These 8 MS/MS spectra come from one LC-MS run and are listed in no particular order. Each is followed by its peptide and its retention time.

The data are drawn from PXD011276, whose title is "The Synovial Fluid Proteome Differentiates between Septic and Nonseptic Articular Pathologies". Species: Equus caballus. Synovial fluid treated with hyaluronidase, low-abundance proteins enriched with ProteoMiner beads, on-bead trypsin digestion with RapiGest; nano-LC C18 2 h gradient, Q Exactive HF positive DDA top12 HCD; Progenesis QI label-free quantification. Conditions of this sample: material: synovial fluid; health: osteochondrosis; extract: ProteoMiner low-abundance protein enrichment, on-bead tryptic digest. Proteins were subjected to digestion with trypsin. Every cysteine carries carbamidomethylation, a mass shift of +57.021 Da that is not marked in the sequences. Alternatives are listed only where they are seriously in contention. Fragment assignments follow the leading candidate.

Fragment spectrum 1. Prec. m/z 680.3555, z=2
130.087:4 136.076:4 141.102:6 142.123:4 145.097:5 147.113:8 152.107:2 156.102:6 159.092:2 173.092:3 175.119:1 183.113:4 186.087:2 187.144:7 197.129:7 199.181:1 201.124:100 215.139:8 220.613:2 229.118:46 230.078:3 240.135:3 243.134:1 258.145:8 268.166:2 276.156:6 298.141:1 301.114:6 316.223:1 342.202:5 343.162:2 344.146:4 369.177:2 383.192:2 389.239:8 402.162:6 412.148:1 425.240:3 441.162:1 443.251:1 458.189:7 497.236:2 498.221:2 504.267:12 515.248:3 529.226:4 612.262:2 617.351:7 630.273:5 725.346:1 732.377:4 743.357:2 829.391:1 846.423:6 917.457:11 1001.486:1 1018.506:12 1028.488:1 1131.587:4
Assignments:
* 147.113 = y1
* 276.156 = y2
* 389.239 = y3
* 504.267 = y4
* 617.351 = y5
* 732.377 = y6
* 846.423 = y7
* 917.457 = y8
* 1018.506 = y9
* 1131.587 = y10
* 229.118 = b2
* 342.202 = b3
* 443.251 = b4
* 743.357 = b7
* 130.087 = y1-NH3
* 258.145 = y2-H2O
* 829.391 = y7-NH3
* 1001.486 = y9-NH3
* 425.240 = b4-H2O
* 725.346 = b7-H2O
* 201.124 = a2
* 145.097 = int. TA-CO
* 173.092 = int. TA
* 186.087 = int. AN
* 187.144 = int. LT-CO
* 197.129 = int. LT-H2O
* 215.139 = int. LT
* 230.078 = int. ND
* 243.134 = int. IE
* 301.114 = int. AND
* 343.162 = int. NDI
* 344.146 = int. DID
* 402.162 = int. TAND
* 458.189 = int. NDID
Best match: DILTANDIDIEK 99%
Eluted at 48.0 min

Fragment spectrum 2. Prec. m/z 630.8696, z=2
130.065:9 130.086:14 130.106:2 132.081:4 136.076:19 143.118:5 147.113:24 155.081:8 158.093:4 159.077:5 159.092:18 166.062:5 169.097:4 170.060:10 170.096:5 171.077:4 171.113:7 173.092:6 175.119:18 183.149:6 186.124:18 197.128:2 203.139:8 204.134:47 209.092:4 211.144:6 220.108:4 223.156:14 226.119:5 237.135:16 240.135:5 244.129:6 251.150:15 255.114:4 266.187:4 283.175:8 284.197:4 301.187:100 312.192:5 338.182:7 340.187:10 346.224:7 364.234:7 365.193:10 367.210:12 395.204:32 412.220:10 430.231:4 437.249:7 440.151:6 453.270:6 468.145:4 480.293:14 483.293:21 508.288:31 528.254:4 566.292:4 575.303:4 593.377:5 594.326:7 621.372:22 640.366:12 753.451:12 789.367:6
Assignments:
* 147.113 = y1
* 204.134 = y2
* 301.187 = y3
* 430.231 = y4
* 640.366 = y6
* 753.451 = y7
* 159.077 = b2
* 395.204 = b4
* 508.288 = b5
* 621.372 = b6
* 130.086 = y1-NH3
* 186.124 = y2-H2O
* 283.175 = y3-H2O
* 412.220 = y4-H2O
* 240.135 = b3-H2O
* 367.210 = a4
* 480.293 = a5
* 593.377 = a6
* 155.081 = int. PG
* 183.149 = int. LP-CO
* 211.144 = int. LP
* 223.156 = int. HI-CO
* 237.135 = int. VH
* 251.150 = int. HI
* 340.187 = int. PLE
* 364.234 = int. HIL
* 453.270 = int. LPLE
Best match: TGVHILPLEPGK 99%
Eluted at 36.1 min

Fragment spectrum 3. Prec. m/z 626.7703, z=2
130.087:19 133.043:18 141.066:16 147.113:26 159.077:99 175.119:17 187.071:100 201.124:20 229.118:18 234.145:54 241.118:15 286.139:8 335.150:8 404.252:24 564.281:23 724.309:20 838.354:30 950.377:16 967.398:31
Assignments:
* 147.113 = y1
* 234.145 = y2
* 404.252 = y4
* 564.281 = y5
* 724.309 = y6
* 838.354 = y7
* 967.398 = y8
* 187.071 = b2
* 286.139 = b3
* 130.087 = y1-NH3
* 950.377 = y8-NH3
* 159.077 = a2
* 201.124 = int. IS
* 229.118 = int. VE
* 133.043 = C(cam) immonium
Best match: DAVENCCGISK 99%
Eluted at 21.7 min

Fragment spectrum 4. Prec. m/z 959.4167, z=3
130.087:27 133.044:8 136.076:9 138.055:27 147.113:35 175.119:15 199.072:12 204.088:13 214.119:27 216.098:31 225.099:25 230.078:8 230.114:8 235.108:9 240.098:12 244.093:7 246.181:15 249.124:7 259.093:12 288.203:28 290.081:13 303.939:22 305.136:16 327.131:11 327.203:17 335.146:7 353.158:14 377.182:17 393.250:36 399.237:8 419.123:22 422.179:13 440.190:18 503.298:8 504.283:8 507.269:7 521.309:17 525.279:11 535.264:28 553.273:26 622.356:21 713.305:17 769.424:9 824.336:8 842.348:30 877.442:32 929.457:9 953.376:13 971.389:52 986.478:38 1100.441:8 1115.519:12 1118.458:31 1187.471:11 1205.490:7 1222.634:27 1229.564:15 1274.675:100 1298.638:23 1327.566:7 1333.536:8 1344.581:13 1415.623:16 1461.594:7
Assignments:
* 147.113 = y1
* 246.181 = y2
* 393.250 = y3
* 521.309 = y4
* 622.356 = y5
* 769.424 = y6
* 929.457 = y7
* 986.478 = y8
* 1115.519 = y9
* 1229.564 = y10
* 1344.581 = y11
* 1415.623 = y12
* 225.099 = b2
* 353.158 = b3
* 440.190 = b4
* 553.273 = b5
* 713.305 = b6
* 842.348 = b7
* 971.389 = b8
* 1118.458 = b9
* 1205.490 = b10
* 1333.536 = b11
* 824.336 = b14²⁺
* 130.087 = y1-NH3
* 503.298 = y4-H2O
* 504.283 = y4-NH3
* 1327.566 = y11-NH3
* 335.146 = b3-H2O
* 422.179 = b4-H2O
* 535.264 = b5-H2O
* 953.376 = b8-H2O
* 1100.441 = b9-H2O
* 1187.471 = b10-H2O
* 525.279 = a5
* 216.098 = int. SQ
* 230.078 = int. DN
* 230.114 = int. TQ
* 235.108 = int. FS
* 244.093 = int. NE
* 249.124 = int. FT
* 259.093 = int. EE
* 290.081 = int. CE
* 377.182 = int. FTQ
* 419.123 = int. CEE
* 133.044 = C(cam) immonium
Best match: HSQSICEEFSQQADNEGCFTQFVK 99%
Eluted at 47.0 min

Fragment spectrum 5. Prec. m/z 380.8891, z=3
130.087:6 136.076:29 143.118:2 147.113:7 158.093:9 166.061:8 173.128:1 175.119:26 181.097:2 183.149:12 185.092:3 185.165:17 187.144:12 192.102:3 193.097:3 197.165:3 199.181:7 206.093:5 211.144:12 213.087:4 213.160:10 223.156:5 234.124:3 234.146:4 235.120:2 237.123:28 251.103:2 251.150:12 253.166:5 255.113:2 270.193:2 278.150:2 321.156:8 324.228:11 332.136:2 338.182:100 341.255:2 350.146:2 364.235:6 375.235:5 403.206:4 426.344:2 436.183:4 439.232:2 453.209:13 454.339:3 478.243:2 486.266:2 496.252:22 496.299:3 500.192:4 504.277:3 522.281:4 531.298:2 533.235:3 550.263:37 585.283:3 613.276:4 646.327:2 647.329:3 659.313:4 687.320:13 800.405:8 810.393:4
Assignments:
* 175.119 = y1
* 338.182 = y2
* 453.209 = y3
* 550.263 = y4
* 687.320 = y5
* 800.405 = y6
* 341.255 = b3
* 454.339 = b4
* 158.093 = y1-NH3
* 321.156 = y2-NH3
* 436.183 = y3-NH3
* 533.235 = y4-NH3
* 211.144 = b2-NH3
* 324.228 = b3-NH3
* 426.344 = a4
* 185.092 = int. PD-CO
* 185.165 = int. VI-CO
* 213.087 = int. PD
* 213.160 = int. VI
* 223.156 = int. IH-CO
* 235.120 = int. HP
* 251.150 = int. IH
* 350.146 = int. HPD
* 364.235 = int. IIH
* 136.076 = Y immonium
Best match: KVIIHPDYR 99%
Eluted at 19.7 min

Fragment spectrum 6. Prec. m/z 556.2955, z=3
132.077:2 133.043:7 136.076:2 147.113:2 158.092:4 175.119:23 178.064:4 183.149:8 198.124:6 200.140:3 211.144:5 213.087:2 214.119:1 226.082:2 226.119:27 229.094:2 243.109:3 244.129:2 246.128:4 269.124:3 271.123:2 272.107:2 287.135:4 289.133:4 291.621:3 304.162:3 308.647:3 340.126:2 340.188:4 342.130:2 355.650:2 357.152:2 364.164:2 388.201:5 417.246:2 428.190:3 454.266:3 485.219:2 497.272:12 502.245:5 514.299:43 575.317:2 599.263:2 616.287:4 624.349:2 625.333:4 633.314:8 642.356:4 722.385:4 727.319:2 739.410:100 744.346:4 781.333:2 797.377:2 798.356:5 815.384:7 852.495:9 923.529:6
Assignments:
* 175.119 = y1
* 304.162 = y2
* 417.246 = y3
* 514.299 = y4
* 642.356 = y5
* 739.410 = y6
* 852.495 = y7
* 923.529 = y8
* 289.133 = b2
* 388.201 = b3
* 502.245 = b4
* 616.287 = b5
* 308.647 = b5²⁺
* 744.346 = b6
* 815.384 = b7
* 158.092 = y1-NH3
* 287.135 = y2-NH3
* 497.272 = y4-NH3
* 624.349 = y5-H2O
* 625.333 = y5-NH3
* 722.385 = y6-NH3
* 271.123 = b2-H2O
* 272.107 = b2-NH3
* 485.219 = b4-NH3
* 599.263 = b5-NH3
* 727.319 = b6-NH3
* 364.164 = b6-NH3²⁺
* 797.377 = b7-H2O
* 798.356 = b7-NH3
* 133.043 = a1
* 183.149 = int. LP-CO
* 198.124 = int. PQ-CO
* 211.144 = int. LP
* 214.119 = int. VN
* 226.119 = int. PQ
* 229.094 = int. NN
* 243.109 = int. NQ
* 340.188 = int. PIE
* 357.152 = int. NNQ
* 428.190 = int. NNQA
Best match: CKVNNQALPQPIER 99%
Eluted at 26.3 min

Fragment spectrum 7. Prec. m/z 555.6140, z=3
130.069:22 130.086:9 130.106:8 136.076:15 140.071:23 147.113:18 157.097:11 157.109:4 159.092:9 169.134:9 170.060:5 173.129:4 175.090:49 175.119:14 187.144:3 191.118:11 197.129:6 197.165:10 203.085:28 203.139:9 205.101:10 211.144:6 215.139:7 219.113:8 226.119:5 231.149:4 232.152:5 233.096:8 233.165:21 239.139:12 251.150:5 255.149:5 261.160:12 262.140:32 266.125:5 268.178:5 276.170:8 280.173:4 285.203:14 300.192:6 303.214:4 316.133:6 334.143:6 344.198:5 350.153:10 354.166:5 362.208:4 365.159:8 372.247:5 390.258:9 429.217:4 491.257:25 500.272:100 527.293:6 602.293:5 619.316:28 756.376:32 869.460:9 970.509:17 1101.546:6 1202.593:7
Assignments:
* 175.119 = y1
* 276.170 = y2
* 491.257 = y5
* 619.316 = y6
* 756.376 = y7
* 869.460 = y8
* 970.509 = y9
* 1101.546 = y10
* 1202.593 = y11
* 203.085 = b2
* 350.153 = b3
* 157.109 = y1-H2O
* 602.293 = y6-NH3
* 175.090 = a2
* 316.133 = int. TMT-H2O
* 334.143 = int. TMT
* 344.198 = int. FLT-H2O
* 362.208 = int. FLT
Best match: MAFLTMTLHQGGTTR 99%
Eluted at 41.5 min

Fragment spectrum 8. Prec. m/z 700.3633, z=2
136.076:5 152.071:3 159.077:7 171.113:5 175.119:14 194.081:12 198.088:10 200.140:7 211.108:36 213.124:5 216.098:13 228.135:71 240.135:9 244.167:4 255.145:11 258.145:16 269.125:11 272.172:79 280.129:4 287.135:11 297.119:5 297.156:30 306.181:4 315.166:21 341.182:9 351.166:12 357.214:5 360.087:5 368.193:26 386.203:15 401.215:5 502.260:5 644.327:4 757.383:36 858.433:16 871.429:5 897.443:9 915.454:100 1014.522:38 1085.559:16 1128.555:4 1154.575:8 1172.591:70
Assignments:
* 175.119 = y1
* 272.172 = y2
* 401.215 = y3
* 502.260 = y4
* 757.383 = y7
* 858.433 = y8
* 915.454 = y9
* 1014.522 = y10
* 1085.559 = y11
* 1172.591 = y12
* 228.135 = b2
* 315.166 = b3
* 386.203 = b4
* 1128.555 = b12
* 255.145 = y2-NH3
* 897.443 = y9-H2O
* 1154.575 = y12-H2O
* 211.108 = b2-NH3
* 297.156 = b3-H2O
* 368.193 = b4-H2O
* 200.140 = a2
* 159.077 = int. SA
* 171.113 = int. AV
* 198.088 = int. QS-H2O
* 216.098 = int. QS
* 240.135 = int. SAV-H2O
* 258.145 = int. SAV
* 269.125 = int. QSA-H2O
* 287.135 = int. QSA
Best match: VQSAVGTGPTTEPR 99%
Eluted at 22.2 min